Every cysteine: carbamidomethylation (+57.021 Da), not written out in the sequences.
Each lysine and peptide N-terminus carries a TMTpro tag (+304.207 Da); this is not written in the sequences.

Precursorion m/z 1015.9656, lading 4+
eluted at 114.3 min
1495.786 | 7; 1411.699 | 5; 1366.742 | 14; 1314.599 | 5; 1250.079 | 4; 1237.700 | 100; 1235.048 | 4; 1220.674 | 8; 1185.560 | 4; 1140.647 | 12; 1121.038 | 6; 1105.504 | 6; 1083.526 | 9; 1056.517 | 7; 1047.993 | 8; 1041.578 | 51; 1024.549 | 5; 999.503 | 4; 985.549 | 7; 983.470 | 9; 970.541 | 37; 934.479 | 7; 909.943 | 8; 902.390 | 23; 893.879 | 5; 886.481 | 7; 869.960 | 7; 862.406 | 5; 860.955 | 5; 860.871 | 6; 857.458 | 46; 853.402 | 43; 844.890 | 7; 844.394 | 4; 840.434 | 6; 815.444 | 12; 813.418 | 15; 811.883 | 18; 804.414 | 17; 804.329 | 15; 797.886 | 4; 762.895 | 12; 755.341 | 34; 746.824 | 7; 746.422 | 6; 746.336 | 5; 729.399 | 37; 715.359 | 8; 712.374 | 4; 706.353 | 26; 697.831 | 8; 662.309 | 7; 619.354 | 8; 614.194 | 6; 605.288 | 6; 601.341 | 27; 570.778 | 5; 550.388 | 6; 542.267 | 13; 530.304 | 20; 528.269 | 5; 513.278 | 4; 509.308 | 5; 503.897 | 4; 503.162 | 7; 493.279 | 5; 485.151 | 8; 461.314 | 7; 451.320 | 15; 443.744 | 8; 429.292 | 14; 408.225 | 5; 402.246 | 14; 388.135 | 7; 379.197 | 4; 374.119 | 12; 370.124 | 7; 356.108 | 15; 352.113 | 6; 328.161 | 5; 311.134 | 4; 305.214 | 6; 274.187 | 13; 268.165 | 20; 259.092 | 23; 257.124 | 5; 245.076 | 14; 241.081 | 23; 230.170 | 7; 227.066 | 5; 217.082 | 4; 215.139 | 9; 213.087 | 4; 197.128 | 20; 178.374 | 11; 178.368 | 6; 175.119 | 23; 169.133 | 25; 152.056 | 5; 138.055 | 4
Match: RGNNS[Phospho]AVGS[Phospho]NADLTIEEDEEEEPVALQQAQQVR
Confidence: 99%
Molecular formula: C154[13C]7H265N47[15N]2O69P2
Calculated monoisotopic mass: 4059.8384 Da
Matched intensity: 73%
Backbone bonds with an ion: 19 of 32
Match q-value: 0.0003
Source protein: Caveolae-associated protein 2 (Cavin2, Q63918)
Observed mass: 4059.833 Da
Assignments:
* 169.133 = PV-CO internal
* 175.119 = y1+
* 197.128 = PV internal
* 215.139 = LT internal
* 217.082 = ED-CO internal
* 227.066 = ED-H2O internal
* 241.081 = EE-H2O internal
* 245.076 = ED internal
* 257.124 = QQ internal
* 259.092 = EE internal
* 268.165 = PVA internal
* 274.187 = y2+
* 305.214 = tag ion
* 328.161 = QQA internal
* 356.108 = EED-H2O internal
* 370.124 = EEE-H2O internal
* 374.119 = EED internal
* 388.135 = EEE internal
* 402.246 = y3+
* 408.225 = b5-H3PO4++
* 443.744 = b6-H3PO4++
* 461.314 = b1+
* 493.279 = b7-H3PO4++
* 503.162 = EEDE internal
* 509.308 = PVALQ internal
* 513.278 = y4-NH3+
* 530.304 = y4+
* 542.267 = b7++
* 570.778 = b8++
* 601.341 = y5+
* 605.288 = b9-H3PO4++
* 619.354 = y11++
* 662.309 = b10-H3PO4++
* 697.831 = b11-H3PO4++
* 712.374 = y6-NH3+
* 729.399 = y6+
* 746.422 = b4+
* 755.341 = b12-H3PO4++
* 804.329 = b12++
* 811.883 = b13-H3PO4++
* 815.444 = b5-H3PO4+
* 840.434 = y7-NH3+
* 857.458 = y7+
* 860.871 = b13++
* 862.406 = b14-H3PO4++
* 886.481 = b6-H3PO4+
* 902.390 = b14-H2O++
* 970.541 = y8+
* 983.470 = b16-H3PO4++
* 985.549 = b7-H3PO4+
* 1024.549 = y9-NH3+
* 1041.578 = y9+
* 1047.993 = b17-H3PO4++
* 1083.526 = b7+
* 1105.504 = b18-H3PO4++
* 1140.647 = y10+
* 1220.674 = y11-NH3+
* 1237.700 = y11+
* 1366.742 = y12+
* 1495.786 = y13+

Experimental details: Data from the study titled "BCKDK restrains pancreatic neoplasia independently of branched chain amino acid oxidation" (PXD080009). The specimen is from Mus musculus. Recorded for this sample: material: pancreas tissue; extract: phosphopeptide enrichment (Fe-NTA). Enzymatic digestion was performed using trypsin. The instrument in this experiment was Orbitrap Fusion Lumos; ions were fragmented by HCD.